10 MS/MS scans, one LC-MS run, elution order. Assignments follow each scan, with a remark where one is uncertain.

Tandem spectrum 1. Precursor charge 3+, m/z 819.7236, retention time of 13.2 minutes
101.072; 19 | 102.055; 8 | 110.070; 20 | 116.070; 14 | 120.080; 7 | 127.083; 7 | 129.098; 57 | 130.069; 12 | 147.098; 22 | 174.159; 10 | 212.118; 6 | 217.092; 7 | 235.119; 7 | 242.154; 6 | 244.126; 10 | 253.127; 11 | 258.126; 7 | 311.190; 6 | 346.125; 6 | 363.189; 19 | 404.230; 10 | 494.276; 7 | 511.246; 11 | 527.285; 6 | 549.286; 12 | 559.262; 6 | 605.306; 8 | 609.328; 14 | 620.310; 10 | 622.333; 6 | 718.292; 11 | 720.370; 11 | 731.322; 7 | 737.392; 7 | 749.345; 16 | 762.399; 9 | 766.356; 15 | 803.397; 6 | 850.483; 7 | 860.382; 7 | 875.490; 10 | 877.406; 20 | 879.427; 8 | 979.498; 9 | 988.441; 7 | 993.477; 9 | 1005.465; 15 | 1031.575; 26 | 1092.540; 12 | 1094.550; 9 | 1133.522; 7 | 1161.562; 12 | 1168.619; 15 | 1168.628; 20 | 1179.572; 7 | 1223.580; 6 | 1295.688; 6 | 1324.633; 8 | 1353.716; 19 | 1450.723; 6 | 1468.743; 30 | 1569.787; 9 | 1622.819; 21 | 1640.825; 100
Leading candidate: YGGVQYNEQIVDSMVYRMFR isolated at M+2
Confidence: toss-up, 60%
Alternatives: another sequence or form (toss-up, 40%)
Marked peaks:
- 609.328: y4
- 101.072: immonium Q
- 102.055: immonium E
- 120.080: immonium F

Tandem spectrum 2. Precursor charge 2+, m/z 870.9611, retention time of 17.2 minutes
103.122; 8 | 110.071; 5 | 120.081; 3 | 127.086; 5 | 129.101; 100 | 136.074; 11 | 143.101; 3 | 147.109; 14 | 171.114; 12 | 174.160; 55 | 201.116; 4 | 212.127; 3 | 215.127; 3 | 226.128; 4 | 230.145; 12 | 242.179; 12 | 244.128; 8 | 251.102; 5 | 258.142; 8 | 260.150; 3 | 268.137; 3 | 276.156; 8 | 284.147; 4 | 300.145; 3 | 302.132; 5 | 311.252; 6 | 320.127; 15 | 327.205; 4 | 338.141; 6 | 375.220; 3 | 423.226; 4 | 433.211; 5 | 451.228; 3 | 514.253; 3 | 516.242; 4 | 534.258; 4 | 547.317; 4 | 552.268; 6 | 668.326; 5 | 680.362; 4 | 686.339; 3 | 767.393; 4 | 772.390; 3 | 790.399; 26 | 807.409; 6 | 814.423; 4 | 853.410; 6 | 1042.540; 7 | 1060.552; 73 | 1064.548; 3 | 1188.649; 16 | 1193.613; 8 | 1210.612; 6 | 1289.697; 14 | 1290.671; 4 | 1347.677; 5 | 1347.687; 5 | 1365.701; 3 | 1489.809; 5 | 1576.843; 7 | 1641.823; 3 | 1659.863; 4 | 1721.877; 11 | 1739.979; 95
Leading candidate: YSSLTKPSSLEATVEK isolated at M+1
Confidence: near certain, 99%
Alternatives: -
Marked peaks:
- 276.156: y2 +EK
- 375.220: y3 +V
- 547.317: y5 +AT
- 1060.552: y10
- 1188.649: y11 +K
- 1289.697: y12 +T
- 1489.809: y14 +SL
- 1576.843: y15 +S
- 251.102: b2 +YS
- 338.141: b3 +S
- 451.228: b4 +L
- 552.268: b5 +T
- 680.362: b6 +K
- 1064.548: b10
- 1193.613: b11 +E
- 1365.701: b13 +AT
- 129.101: y1-H2O
- 258.142: y2-H2O
- 1042.540: y10-H2O
- 320.127: b3-H2O
- 433.211: b4-H2O
- 534.258: b5-H2O
- 1347.677: b13-H2O
- 423.226: a4
- 302.132: int EAT
- 327.205: int TKP
- 514.253: int PSSLE
- 136.074: immonium Y

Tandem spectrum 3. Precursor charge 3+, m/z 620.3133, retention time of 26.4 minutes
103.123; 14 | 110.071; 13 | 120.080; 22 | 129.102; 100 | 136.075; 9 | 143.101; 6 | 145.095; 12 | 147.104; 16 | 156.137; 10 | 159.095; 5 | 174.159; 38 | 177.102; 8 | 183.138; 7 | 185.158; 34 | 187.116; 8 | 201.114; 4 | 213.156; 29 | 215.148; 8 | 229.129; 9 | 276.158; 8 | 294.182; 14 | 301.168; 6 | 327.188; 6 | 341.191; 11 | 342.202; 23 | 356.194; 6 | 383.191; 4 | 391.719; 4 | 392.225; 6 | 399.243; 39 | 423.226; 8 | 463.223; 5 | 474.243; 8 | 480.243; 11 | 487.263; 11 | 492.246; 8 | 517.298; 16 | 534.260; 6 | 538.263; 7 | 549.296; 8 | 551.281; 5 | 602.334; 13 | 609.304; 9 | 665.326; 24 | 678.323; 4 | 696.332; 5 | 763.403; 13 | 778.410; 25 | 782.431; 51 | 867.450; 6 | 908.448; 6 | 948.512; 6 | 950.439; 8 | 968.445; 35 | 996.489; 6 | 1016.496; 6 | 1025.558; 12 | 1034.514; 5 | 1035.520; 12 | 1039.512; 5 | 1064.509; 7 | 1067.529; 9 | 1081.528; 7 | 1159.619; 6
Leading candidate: IATHDASTNGLINQFKE
Confidence: near certain, 99%
Alternatives: -
Marked peaks:
- 276.158: y2 +KE
- 423.226: y3 +F
- 551.281: y4 +Q
- 665.326: y5 +N
- 778.410: y6 +I
- 948.512: y8 +GL
- 538.263: b5
- 609.304: b6 +A
- 696.332: b7 +S
- 968.445: b10 +TNG
- 1081.528: b11 +L
- 534.260: y4-NH3
- 678.323: b7-H2O
- 950.439: b10-H2O
- 1064.509: b11-NH3
- 356.194: int INQ
- 110.071: immonium H
- 120.080: immonium F

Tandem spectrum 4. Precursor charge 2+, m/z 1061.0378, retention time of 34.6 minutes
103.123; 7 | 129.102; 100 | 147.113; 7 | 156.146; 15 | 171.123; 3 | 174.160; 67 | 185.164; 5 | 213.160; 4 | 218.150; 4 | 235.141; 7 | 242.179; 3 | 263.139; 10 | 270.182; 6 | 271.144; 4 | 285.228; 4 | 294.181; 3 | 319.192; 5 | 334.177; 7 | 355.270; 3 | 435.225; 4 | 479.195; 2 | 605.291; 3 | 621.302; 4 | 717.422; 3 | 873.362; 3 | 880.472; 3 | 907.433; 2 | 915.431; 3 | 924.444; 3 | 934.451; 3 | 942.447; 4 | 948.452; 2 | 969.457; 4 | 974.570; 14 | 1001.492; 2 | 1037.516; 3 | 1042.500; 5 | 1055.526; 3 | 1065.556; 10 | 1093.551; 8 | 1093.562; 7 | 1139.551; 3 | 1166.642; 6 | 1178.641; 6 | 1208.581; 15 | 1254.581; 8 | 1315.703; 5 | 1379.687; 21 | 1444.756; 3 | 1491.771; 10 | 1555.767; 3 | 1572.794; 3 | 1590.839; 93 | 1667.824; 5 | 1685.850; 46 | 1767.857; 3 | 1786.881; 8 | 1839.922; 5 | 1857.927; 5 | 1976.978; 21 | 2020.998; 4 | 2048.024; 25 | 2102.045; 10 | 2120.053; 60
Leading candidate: VYATPGNEKHGQFAADLTAK isolated at M+3
Confidence: toss-up, 45%
Alternatives: another sequence or form (toss-up, 55%)
Marked peaks:
- 147.113: y1 +K
- 218.150: y2 +A
- 263.139: b2 +VY
- 334.177: b3 +A
- 435.225: b4 +T
- 129.102: y1-H2O
- 1767.857: y17-NH3
- 1001.492: y19-NH3(2+)
- 942.447: b18-NH3(2+)
- 235.141: a2

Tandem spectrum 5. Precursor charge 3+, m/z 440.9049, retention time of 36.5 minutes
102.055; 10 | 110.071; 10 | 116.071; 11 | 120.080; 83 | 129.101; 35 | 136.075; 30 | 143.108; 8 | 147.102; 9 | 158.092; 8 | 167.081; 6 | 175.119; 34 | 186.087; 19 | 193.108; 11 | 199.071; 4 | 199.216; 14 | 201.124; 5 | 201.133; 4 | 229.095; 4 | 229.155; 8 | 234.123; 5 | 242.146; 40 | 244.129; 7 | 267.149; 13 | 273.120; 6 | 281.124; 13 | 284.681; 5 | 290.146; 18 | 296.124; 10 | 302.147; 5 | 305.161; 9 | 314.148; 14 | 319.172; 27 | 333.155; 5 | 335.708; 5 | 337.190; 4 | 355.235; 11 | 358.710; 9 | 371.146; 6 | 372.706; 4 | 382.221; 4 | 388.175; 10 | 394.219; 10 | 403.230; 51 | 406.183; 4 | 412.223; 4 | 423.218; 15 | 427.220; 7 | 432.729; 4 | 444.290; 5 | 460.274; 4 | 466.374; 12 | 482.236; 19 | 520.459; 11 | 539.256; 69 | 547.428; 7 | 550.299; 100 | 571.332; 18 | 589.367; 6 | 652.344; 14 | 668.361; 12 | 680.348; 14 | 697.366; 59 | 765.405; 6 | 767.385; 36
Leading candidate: LQIPSELGYGSR isolated at M+1
Confidence: near certain, 99%
Alternatives: -
Marked peaks:
- 175.119: y1 +R
- 319.172: y3 +GS
- 482.236: y4 +Y
- 539.256: y5 +G
- 652.344: y6 +L
- 242.146: b2 +LQ
- 355.235: b3 +I
- 668.361: b6 +PSE
- 158.092: y1-NH3
- 302.147: y3-NH3
- 427.220: int IPSE
- 102.055: immonium E
- 136.075: immonium Y

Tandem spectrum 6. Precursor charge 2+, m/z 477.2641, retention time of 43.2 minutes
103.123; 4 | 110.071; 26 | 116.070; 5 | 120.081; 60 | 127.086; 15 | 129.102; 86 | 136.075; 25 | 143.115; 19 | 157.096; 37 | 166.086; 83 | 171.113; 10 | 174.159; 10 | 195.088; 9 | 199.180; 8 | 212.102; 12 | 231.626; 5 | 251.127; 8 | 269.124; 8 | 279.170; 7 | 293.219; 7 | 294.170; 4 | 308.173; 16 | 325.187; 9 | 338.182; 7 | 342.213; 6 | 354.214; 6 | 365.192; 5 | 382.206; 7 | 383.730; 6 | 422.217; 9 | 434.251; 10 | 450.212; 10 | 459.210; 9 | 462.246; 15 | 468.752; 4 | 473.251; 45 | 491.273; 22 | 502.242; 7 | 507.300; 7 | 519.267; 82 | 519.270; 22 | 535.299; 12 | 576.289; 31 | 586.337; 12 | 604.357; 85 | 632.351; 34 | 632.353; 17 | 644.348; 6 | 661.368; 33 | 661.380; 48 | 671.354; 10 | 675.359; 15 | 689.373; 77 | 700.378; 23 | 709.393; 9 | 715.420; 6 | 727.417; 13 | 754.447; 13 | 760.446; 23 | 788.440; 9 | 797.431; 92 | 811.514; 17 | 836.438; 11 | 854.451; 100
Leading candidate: VGPNLHGIF
Confidence: near certain, 99%
Alternatives: -
Marked peaks:
- 166.086: y1 +F
- 279.170: y2 +I
- 473.251: y4 +HG
- 586.337: y5 +L
- 700.378: y6 +N
- 797.431: y7 +P
- 854.451: y8 +G
- 157.096: b2 +VG
- 675.359: b7
- 338.182: b7(2+)
- 788.440: b8 +I
- 129.102: a2
- 760.446: a8
- 468.752: precursor-NH3(2+)
- 171.113: int GI
- 195.088: int HG
- 212.102: int PN
- 269.124: int GPN
- 308.173: int LHG
- 325.187: int PNL
- 365.192: int NLH
- 382.206: int GPNL
- 422.217: int NLHG
- 462.246: int PNLH
- 519.267: int PNLHG
- 632.351: int PNLHGI
- 110.071: immonium H
- 120.081: immonium F

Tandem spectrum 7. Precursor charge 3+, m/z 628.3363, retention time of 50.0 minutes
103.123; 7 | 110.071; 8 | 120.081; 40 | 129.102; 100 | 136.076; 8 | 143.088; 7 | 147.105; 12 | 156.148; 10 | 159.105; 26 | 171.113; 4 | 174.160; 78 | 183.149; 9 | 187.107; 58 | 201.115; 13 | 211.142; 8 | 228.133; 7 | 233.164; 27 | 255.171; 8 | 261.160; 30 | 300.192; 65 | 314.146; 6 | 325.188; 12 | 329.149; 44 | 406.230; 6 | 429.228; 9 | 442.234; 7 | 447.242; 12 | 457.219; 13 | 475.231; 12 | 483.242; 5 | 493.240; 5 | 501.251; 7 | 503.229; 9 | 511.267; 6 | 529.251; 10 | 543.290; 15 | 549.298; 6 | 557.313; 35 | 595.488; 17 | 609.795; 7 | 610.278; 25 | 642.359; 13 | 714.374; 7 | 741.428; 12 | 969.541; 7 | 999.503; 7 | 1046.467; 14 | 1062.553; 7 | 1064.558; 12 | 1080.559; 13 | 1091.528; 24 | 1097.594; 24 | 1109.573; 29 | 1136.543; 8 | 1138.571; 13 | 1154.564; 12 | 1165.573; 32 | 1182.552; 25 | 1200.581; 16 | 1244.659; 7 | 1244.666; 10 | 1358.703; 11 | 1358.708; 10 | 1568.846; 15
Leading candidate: LSNPLNFGADIVVHSATK
Confidence: near certain, 98%
Alternatives: -
Marked peaks:
- 406.230: y4
- 543.290: y5 +H
- 642.359: y6 +V
- 741.428: y7 +V
- 969.541: y9 +DI
- 1097.594: y11 +GA
- 549.298: y11(2+)
- 1244.666: y12 +F
- 1358.708: y13 +N
- 1568.846: y15 +PL
- 129.102: y1-H2O
- 110.071: immonium H
- 120.081: immonium F

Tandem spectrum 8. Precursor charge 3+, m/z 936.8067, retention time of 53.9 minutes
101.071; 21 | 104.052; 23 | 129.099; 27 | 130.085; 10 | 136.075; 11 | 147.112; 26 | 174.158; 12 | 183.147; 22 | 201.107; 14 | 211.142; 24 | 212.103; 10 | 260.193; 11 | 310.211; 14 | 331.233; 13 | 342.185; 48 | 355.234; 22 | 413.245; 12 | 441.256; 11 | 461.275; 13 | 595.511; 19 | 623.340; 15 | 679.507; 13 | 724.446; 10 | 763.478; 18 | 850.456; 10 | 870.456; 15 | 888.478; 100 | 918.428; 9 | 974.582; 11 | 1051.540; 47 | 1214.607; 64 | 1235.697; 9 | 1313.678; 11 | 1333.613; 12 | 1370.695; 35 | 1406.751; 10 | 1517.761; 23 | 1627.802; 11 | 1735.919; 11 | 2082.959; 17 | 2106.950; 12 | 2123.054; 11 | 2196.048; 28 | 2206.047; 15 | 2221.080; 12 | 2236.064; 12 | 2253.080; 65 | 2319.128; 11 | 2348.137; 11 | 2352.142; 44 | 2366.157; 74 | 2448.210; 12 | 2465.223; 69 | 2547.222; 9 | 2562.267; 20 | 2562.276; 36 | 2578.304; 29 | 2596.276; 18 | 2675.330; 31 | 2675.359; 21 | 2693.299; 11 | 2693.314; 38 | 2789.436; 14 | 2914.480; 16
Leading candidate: MPLVGLGCWKIP[+15.9949]NEVCAEQVYEAIK isolated at M+2
Confidence: toss-up, 40%
Alternatives: MPLVGLGCW[+15.9949]KIPNEVCAEQVYEAIK isolated at M+2 (long shot, 10%); another sequence or form (toss-up, 50%)
Marked peaks (top candidate):
- 147.112: y1 +K
- 331.233: y3 +AI
- 623.340: y5 +YE
- 2196.048: y19
- 2366.157: y21 +GL
- 2465.223: y22 +V
- 2578.304: y23 +L
- 2675.359: y24 +P
- 342.185: b3 +MPL
- 441.256: b4 +V
- 2547.222: b23
- 130.085: y1-NH3
- 2348.137: y21-H2O
- 2448.210: y22-NH3
- 201.107: a2
- 310.211: int PLV
- 355.234: int KIP[+15.9949]
- 101.071: immonium Q
- 104.052: immonium M
- 136.075: immonium Y

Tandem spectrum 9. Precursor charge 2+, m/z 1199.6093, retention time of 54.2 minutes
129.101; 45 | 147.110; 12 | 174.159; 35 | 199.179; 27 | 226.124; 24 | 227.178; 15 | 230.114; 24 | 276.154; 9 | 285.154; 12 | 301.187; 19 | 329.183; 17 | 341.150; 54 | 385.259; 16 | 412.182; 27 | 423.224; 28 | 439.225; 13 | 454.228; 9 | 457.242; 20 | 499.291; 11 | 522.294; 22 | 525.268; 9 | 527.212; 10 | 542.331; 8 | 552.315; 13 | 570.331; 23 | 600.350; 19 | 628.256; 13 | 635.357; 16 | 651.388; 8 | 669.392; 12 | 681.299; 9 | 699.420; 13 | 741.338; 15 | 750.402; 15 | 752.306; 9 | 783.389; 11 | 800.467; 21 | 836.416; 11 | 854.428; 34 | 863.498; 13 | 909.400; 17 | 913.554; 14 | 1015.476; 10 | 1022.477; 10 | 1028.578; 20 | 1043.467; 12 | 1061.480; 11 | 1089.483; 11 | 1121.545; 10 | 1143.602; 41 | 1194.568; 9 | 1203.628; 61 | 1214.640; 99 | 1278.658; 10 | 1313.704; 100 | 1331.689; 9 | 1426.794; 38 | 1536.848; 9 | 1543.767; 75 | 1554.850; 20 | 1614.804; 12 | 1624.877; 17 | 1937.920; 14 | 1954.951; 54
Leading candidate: LITDPQDAPDQPQDLDIVFEK isolated at M+1
Confidence: very likely, 90%
Alternatives: -
Marked peaks:
- 147.110: y1 +K
- 276.154: y2 +E
- 423.224: y3 +F
- 522.294: y4 +V
- 750.402: y6 +DI
- 863.498: y7 +L
- 1203.628: y10 +PQD
- 1331.689: y11 +Q
- 1543.767: y13 +PD
- 1614.804: y14 +A
- 1954.951: y17 +PQD
- 227.178: b2 +LI
- 783.389: b7
- 854.428: b8 +A
- 1194.568: b11 +PDQ
- 129.101: y1-H2O
- 1937.920: y17-NH3
- 836.416: b8-H2O
- 199.179: a2
- 412.182: int PQDA
- 454.228: int PQDL

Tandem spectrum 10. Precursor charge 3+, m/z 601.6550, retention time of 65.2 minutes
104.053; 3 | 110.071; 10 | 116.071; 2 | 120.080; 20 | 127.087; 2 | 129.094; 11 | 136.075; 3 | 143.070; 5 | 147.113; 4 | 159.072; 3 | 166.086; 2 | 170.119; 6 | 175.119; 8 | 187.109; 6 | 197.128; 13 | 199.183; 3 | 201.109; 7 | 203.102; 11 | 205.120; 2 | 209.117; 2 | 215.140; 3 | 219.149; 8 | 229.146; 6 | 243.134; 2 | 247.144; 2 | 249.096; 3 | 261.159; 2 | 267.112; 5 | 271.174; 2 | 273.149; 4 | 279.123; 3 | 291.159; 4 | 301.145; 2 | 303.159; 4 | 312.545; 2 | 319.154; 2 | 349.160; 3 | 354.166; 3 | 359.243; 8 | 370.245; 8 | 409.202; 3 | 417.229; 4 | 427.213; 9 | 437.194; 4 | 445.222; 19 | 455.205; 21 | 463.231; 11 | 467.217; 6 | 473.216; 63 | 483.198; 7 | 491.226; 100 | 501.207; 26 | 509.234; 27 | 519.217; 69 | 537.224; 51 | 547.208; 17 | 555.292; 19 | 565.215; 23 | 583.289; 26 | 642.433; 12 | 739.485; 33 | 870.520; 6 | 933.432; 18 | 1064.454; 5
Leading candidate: EIELAE[-18.0106]HEMPGLIAIR
Confidence: long shot, 15%
Alternatives: EIELAEHE[-18.0106]MPGLIAIR (long shot, 15%); EIE[-18.0106]LAEHEMPGLIAIR (long shot, 10%); another sequence or form (toss-up, 60%)
Marked peaks (top candidate):
- 175.119: y1 +R
- 359.243: y3 +AI
- 642.433: y6 +GLI
- 739.485: y7 +P
- 370.245: y7(2+)
- 870.520: y8 +M
- 243.134: b2 +EI
- 933.432: b8
- 467.217: b8(2+)
- 1064.454: b9 +M
- 271.174: y2-NH3
- 354.166: b3-H2O
- 215.140: a2
- 104.053: immonium M
- 110.071: immonium H

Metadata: Digest: trypsin.